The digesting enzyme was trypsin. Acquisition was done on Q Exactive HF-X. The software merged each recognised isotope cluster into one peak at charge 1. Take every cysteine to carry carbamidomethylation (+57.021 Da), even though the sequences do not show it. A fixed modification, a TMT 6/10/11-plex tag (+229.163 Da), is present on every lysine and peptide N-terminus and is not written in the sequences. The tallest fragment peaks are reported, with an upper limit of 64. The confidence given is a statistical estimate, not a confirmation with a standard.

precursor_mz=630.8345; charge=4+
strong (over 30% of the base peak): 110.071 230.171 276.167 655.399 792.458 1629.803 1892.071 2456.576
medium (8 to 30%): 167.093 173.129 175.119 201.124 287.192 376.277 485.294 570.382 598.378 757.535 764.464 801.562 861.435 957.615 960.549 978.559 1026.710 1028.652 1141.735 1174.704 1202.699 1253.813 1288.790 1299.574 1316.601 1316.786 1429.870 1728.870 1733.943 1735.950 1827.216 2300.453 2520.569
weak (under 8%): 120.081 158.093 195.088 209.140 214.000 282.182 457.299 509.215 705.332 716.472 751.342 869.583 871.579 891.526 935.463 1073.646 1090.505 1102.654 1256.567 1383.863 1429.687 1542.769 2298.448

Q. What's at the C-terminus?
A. R (arginine).

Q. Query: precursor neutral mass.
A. Evaluating 4 × (m/z − 1.00728) gives 2519.309 Da.

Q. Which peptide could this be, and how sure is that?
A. GPTLGHVSLLPENDRWNETR - 99%

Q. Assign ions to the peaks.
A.
- 175.119: y(1)
- 276.167: y(2)
- 705.332: y(5)
- 861.435: y(6)
- 1090.505: y(8)
- 1316.601: y(10)
- 1429.687: y(11)
- 1542.769: y(12)
- 1629.803: y(13)
- 1728.870: y(14)
- 287.192: b(1)
- 485.294: b(3)
- 598.378: b(4)
- 655.399: b(5)
- 792.458: b(6)
- 891.526: b(7)
- 978.559: b(8)
- 158.093: y(1)-NH3
- 1299.574: y(10)-NH3
- 960.549: b(8)-H2O
- 457.299: a(3)
- 570.382: a(4)
- 764.464: a(6)
- 167.093: internal GH-CO
- 173.129: internal SL-CO
- 195.088: internal GH
- 201.124: internal SL
- 110.071: immonium H
- 230.171: whole tag